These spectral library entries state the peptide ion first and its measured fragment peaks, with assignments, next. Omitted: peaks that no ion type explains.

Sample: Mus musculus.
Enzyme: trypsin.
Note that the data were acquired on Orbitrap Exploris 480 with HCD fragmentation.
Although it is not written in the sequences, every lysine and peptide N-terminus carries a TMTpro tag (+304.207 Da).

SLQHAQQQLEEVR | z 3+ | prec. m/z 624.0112
158.093 : 8.9 = y1-17
175.120 : 39.7 = y1
209.105 : 9.0 = int(HA)
274.189 : 30.9 = y2
305.217 : 12.6 = intact tag
376.727 : 6.4 = b4-18^2
385.730 : 32.1 = b4^2
392.250 : 19.5 = b1
421.249 : 15.2 = b5^2
485.280 : 10.4 = b6^2
505.333 : 26.8 = b2
532.276 : 10.1 = y4
549.309 : 13.0 = b7^2
605.399 : 13.6 = a3
633.393 : 100.0 = b3
645.362 : 13.8 = y5
742.458 : 9.4 = a4
770.452 : 11.0 = b4
773.422 : 11.9 = y6
884.455 : 11.3 = y7-17
901.479 : 28.4 = y7
1012.511 : 13.1 = y8-17
1029.539 : 30.1 = y8
1083.553 : 5.8 = y9-17
1100.577 : 34.4 = y9
1237.639 : 11.7 = y10
Assignment confidence: 99%

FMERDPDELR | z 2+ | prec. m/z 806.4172
120.082 : 3.4 = immonium F
158.093 : 4.1 = y1-17
175.120 : 31.4 = y1
213.088 : 3.8 = int(DP)
271.178 : 4.0 = y2-17
288.205 : 48.4 = y2
305.216 : 9.1 = intact tag
342.132 : 4.8 = int(PDE)
417.249 : 33.4 = y3
424.290 : 2.8 = a1
452.286 : 6.0 = b1
492.255 : 4.0 = b5^2
583.326 : 3.9 = b2
598.295 : 10.2 = b7^2
611.319 : 3.3 = y5-18
612.303 : 5.3 = y5-17
629.329 : 100.0 = y5
662.816 : 7.6 = b8^2
712.370 : 9.2 = b3
744.357 : 4.1 = y6
797.410 : 3.7 = parent-18^2
797.902 : 23.5 = parent-17^2
851.449 : 3.2 = b4-17
868.474 : 4.6 = b4
966.475 : 13.9 = b5-17
983.502 : 55.8 = b5
1195.582 : 32.1 = b7
1324.621 : 13.0 = b8
Assignment confidence: 99%

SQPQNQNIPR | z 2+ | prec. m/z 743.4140
175.121 : 43.6 = y1
255.148 : 37.0 = y2-17
272.174 : 50.0 = y2
305.217 : 32.5 = intact tag
392.250 : 35.9 = b1
468.224 : 14.4 = int(QPQN)
492.315 : 20.7 = a2
502.300 : 18.5 = b2-18
520.310 : 82.2 = b2
582.269 : 26.8 = int(PQNQN)
627.363 : 27.2 = y5
695.355 : 24.8 = int(PQNQNI)
734.906 : 26.0 = parent-17^2
741.406 : 25.2 = y6
745.423 : 20.1 = b4
949.494 : 21.5 = y8-17
966.519 : 100.0 = y8
1084.540 : 15.4 = b7-17
1094.578 : 23.5 = y9
1186.662 : 18.0 = a8
1214.662 : 12.4 = b8
Assignment confidence: 99%

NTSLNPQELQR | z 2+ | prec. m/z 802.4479
158.093 : 11.6 = y1-17
175.120 : 74.5 = y1
286.153 : 17.2 = y2-17
303.180 : 15.8 = y2
305.216 : 20.5 = intact tag
355.164 : 36.3 = int(PQE)
399.237 : 12.5 = y3-17
416.265 : 49.2 = y3
419.260 : 34.7 = b1
468.249 : 10.3 = int(PQEL)
520.309 : 21.5 = b2
545.307 : 12.8 = y4
596.308 : 9.7 = int(PQELQ)
607.343 : 31.5 = b3
692.431 : 20.1 = a4
702.417 : 8.6 = b4-18
720.428 : 33.3 = b4
753.394 : 36.7 = y6-17
770.420 : 76.9 = y6
793.440 : 12.2 = parent-18^2
793.934 : 38.6 = parent-17^2
806.474 : 13.0 = a5
834.470 : 100.0 = b5
867.437 : 29.9 = y7-17
884.466 : 34.5 = y7
997.550 : 23.1 = y8
1059.580 : 7.2 = b7
1084.582 : 31.8 = y9
1185.632 : 42.8 = y10
1188.628 : 6.8 = b8
1189.627 : 7.0 = b8 M+1
Assignment confidence: 99%